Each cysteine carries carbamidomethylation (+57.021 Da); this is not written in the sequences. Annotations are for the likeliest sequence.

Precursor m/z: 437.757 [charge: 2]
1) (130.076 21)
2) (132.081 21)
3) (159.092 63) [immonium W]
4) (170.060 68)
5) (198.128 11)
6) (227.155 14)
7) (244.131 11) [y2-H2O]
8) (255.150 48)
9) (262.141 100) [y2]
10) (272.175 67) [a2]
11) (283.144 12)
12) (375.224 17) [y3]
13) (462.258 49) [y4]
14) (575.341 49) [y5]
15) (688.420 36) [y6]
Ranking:
1) WLISLN(deam)K | very strong
Elemental formula: C42H67N9O11 | Intensity explained: 67% | Backbone bonds with an ion: 5 of 6 | Source protein: Nitrous-oxide reductase (nosZ, Q576Z2) | Residues: 447-453 | Taxon: Brucella abortus

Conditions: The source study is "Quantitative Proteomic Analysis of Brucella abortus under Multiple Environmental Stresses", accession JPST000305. The specimen is from Brucella abortus. Recorded for this sample: strain: 104-M; material: cells. The peptides result from digestion with trypsin. Mass spectrometer used: Q Exactive.